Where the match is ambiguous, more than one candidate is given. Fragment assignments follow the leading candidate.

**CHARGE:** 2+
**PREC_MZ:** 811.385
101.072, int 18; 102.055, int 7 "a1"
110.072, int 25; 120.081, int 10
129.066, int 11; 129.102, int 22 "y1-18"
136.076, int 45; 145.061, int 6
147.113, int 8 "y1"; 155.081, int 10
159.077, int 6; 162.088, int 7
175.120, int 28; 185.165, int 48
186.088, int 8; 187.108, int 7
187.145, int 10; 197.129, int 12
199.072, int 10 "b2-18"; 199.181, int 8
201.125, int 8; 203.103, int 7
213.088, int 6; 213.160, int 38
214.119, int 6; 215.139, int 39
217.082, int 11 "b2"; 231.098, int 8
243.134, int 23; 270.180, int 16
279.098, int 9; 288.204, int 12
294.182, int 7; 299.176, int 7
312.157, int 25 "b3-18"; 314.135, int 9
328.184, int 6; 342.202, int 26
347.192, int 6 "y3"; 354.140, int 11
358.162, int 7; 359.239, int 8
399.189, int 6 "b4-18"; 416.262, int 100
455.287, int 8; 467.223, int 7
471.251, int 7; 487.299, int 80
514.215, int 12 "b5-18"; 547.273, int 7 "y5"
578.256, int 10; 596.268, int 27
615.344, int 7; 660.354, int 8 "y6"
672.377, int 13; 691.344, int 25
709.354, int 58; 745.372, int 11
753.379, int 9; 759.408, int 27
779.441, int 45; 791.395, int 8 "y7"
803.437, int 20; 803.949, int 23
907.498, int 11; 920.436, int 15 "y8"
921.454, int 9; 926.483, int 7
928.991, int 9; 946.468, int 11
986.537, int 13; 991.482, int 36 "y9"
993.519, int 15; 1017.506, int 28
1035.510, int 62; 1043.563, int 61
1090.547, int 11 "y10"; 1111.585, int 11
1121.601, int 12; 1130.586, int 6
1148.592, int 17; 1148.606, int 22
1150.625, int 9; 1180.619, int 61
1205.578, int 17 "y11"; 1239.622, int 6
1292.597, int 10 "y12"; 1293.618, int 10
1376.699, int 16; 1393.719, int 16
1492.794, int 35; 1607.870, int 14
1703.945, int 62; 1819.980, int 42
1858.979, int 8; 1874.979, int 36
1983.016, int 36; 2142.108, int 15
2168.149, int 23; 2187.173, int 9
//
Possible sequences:
- ESLSDVAEMLAEAEK 90%
Mods: none
Bonds covered: 11 of 14
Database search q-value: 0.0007
Protein match: 2-succinyl-5-enolpyruvyl-6-hydroxy-3-cyclohexene-1-carboxylate synthase (menD, P23970)
Organism: Bacillus subtilis
Order taken from the database: E1-S2, A11-E12, A13-E14

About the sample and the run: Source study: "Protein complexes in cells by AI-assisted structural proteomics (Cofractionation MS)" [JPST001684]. Material from Bacillus subtilis subsp. subtilis str. 168 was analysed. Conditions of this sample: strain: 168. The digestion used trypsin. For these measurements the instrument was Q Exactive.